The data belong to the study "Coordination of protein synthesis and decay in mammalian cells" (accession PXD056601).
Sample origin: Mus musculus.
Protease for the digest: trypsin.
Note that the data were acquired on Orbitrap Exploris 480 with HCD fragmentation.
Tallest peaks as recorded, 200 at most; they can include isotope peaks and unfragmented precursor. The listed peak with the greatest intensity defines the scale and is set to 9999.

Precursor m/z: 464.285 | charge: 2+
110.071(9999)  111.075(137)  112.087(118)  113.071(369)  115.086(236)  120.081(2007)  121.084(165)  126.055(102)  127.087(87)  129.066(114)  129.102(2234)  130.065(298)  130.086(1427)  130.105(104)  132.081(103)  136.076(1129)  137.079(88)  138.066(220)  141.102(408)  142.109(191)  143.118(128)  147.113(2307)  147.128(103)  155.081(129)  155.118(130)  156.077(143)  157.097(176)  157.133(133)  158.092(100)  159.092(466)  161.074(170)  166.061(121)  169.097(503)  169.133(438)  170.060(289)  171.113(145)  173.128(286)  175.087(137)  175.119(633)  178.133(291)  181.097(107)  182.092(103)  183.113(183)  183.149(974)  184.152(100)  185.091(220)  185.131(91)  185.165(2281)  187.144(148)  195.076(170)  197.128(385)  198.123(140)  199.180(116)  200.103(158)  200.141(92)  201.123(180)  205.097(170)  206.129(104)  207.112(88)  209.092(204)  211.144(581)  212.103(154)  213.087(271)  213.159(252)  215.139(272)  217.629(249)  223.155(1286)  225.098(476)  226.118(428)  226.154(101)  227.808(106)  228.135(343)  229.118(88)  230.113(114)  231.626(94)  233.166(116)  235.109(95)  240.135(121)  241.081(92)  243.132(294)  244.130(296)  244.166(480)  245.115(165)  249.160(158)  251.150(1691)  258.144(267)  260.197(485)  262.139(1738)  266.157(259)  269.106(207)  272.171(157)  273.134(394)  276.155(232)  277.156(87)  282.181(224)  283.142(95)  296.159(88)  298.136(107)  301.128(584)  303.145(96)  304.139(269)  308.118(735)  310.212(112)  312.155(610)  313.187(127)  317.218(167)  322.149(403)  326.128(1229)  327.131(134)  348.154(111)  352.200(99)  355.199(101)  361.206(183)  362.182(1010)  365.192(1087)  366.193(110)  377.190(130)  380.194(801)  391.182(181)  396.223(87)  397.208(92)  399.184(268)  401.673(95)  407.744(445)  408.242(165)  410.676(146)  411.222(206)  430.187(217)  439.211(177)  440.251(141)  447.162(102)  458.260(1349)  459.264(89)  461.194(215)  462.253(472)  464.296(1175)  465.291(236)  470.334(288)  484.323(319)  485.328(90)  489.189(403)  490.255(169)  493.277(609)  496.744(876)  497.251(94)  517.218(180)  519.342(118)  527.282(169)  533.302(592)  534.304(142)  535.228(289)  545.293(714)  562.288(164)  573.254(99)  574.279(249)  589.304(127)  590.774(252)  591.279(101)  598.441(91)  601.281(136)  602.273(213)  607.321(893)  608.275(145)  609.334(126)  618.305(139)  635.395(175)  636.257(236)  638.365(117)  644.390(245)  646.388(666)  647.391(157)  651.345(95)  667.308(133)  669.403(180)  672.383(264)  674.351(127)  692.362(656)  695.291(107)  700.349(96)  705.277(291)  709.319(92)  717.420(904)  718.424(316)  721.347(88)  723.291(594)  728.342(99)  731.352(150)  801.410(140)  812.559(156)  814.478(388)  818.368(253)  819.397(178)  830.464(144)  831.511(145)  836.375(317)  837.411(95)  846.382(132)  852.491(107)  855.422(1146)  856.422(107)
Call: IPALASLSR
Match probability: 90%
Modifications: none | Formula: C41H74N12O12 | Monoisotopic mass: 926.5549 Da | Backbone bonds with an ion: 5 of 8 | Protein: Zinc finger HIT domain-containing protein 2 (Znhit2, Q9QY66) | Protein's organism: Mus musculus | Measured neutral mass: 926.555 Da | Residues whose order the peaks leave open: A5-S8
Peak annotations:
175.119	y1
533.302	y5
646.388	y6
717.420	y7
814.478	y8
407.744	y8++
211.144	b2
282.181	b3
158.092	y1-NH3
183.149	a2
112.087	imm(R-NH3)
184.152	a2 13C
534.304	y5 13C
647.391	y6 13C
718.424	y7 13C